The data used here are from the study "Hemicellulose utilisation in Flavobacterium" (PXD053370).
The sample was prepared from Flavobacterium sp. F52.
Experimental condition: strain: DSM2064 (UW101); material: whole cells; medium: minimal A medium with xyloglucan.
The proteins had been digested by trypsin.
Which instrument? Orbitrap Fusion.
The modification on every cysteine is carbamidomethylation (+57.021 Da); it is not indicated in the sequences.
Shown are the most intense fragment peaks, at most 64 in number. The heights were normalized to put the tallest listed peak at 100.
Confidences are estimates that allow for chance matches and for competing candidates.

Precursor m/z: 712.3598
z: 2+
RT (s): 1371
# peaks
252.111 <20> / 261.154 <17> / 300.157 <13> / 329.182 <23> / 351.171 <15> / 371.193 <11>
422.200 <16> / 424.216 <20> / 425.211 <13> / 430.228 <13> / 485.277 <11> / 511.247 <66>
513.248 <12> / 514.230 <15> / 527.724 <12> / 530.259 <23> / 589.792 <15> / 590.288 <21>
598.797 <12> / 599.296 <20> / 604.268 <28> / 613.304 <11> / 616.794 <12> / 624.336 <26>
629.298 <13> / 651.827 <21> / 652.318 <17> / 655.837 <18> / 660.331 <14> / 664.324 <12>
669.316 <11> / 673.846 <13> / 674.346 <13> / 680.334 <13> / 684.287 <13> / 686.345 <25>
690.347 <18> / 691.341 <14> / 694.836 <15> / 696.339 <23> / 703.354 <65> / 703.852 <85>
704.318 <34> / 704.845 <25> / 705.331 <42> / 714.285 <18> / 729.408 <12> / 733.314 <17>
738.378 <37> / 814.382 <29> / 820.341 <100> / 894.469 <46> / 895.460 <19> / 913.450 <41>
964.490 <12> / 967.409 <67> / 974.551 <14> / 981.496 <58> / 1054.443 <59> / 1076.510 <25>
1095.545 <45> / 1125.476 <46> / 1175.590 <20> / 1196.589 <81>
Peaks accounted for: 703.85 precursor-NH3^2+, 1196.59 y11, 511.25 y4, 703.35 precursor-H2O^2+, 981.50 y9, 894.47 y8, 1095.55 y10, 738.38 y6, 624.34 y5, 686.35 b7, 530.26 b5, 329.18 b3, 590.29 y11-NH3^2+, 424.22 y3, 895.46 b9-H2O, 261.15 y2, 589.79 y11-H2O^2+, 425.21 b4-H2O, 598.80 y11^2+, 669.32 b7-NH3
Candidate: NITNSGVNLSYNK
Reliability: 99%
Elemental formula: C60H98N18O22; Precursor error: -3.7 ppm; Intensity explained: 42%; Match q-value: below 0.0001
Another precursor seems to contribute: EGIASFSEGDEQR [z=2] - 300.16 b3, 371.19 b4, 604.27 y5, 733.31 y6, 820.34 y7, 967.41 y8, 1054.44 y9, 1125.48 y10